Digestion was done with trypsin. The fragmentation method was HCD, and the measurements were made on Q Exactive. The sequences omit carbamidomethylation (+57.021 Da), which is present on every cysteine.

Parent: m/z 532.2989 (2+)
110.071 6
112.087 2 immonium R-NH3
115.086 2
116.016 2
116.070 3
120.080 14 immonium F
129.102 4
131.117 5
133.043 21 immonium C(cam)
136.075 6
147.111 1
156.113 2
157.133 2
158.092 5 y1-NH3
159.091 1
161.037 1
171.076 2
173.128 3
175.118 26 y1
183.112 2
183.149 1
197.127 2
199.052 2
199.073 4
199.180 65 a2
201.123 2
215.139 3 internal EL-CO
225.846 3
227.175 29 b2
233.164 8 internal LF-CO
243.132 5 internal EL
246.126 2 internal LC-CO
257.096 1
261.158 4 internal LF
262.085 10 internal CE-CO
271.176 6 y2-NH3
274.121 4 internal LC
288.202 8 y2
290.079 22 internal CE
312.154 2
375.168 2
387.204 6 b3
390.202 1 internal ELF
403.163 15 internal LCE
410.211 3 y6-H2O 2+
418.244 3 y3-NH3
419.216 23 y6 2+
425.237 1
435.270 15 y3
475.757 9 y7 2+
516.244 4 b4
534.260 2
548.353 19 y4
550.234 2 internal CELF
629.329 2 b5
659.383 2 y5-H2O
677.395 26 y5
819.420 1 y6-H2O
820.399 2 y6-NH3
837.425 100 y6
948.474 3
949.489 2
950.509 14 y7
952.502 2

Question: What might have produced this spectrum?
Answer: LLCELFIR
Reliability: near certain, 99%

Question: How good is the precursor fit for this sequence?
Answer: The expected m/z is 532.3021, making the error -6.0 ppm.

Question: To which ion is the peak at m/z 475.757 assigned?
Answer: The signal at m/z 475.757 is annotated y7 2+: the last 7 residues (LCELFIR), charge 2+.

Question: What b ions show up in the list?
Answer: b2, b3, b4 and b5.